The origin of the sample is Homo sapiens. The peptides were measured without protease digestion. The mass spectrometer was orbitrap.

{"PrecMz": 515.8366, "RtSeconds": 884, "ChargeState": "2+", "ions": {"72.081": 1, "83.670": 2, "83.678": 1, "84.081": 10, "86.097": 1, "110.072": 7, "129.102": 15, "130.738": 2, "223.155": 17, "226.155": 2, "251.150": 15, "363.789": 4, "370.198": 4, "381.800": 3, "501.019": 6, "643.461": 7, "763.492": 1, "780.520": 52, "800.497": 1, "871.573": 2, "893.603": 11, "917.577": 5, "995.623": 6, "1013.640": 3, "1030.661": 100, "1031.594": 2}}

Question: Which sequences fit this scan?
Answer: HIHKKRVL, high, 99%

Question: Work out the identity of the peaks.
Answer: 1030.661 precursor; 780.520 y6; 223.155 a2; 251.150 b2; 893.603 y7; 84.081 K-17 immonium; 643.461 y5; 110.072 H immonium; 370.198 b3-18; 800.497 b6; 86.097 L/I immonium; 763.492 y6-17; 72.081 V immonium

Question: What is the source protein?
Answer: Serine/threonine-protein kinase Nek3 (NEK3, P51956), residues 117 to 124.